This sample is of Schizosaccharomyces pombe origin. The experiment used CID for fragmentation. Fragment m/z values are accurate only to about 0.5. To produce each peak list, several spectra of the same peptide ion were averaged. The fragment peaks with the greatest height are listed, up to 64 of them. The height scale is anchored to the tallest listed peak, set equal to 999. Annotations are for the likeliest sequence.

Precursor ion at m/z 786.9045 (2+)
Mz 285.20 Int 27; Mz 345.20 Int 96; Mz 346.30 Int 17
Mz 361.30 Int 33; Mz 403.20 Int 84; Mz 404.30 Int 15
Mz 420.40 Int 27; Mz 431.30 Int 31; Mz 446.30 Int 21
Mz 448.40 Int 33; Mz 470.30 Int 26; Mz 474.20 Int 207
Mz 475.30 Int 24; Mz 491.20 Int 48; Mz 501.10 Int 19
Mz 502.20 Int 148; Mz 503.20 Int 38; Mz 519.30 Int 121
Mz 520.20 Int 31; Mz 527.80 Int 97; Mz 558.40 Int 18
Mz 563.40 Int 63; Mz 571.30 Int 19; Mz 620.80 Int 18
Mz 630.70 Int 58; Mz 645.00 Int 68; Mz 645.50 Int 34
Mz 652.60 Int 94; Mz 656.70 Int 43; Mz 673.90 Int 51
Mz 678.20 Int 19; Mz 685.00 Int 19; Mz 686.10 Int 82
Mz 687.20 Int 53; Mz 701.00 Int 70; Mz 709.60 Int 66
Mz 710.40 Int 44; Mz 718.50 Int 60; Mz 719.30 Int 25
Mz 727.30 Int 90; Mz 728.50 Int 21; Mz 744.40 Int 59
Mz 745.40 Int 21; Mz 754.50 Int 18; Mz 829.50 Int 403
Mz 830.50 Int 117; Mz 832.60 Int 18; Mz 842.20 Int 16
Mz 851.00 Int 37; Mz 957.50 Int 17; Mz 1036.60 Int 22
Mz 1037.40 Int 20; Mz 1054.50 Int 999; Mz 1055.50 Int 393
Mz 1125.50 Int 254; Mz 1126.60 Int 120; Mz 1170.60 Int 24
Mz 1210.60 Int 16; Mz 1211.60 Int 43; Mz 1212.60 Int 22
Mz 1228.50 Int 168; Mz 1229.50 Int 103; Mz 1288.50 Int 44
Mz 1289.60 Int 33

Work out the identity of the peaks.
y3 +PTK 345.20, y8 829.50, y10 +PQ 1054.50, y10^2 527.80, y11 +A 1125.50, y11^2 563.40, y12 +Y 1288.50, y12^2 645.00, b3 +GNL 285.20, b5 +YA 519.30, b7 +PQ 744.40, b12 1228.50, y10-H2O 1036.60, b4-NH3 431.30, b5-NH3 502.20, b7-NH3 727.30, b12-H2O 1210.60, b12-NH3 1211.60, a5 491.20, b5-NH3 iso1 503.20, b5 iso1 520.20, b7 iso1 745.40, y8 iso1 830.50, y10 iso1 1055.50, y11 iso1 1126.60, b12-NH3 iso1 1212.60, b12 iso1 1229.50, y12 iso1 1289.60

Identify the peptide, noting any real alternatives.
GNLYAPQPSSNVPTK - 99%

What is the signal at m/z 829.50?
The signal at m/z 829.50 is annotated y8: the last 8 residues (PSSNVPTK), charge 1+.

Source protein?
Protein pob1 (pob1, O74653), residues 486 to 500.

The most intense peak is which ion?
The ion observed at m/z 1054.50 is y10. It represents the last 10 residues (PQPSSNVPTK), charge 1+.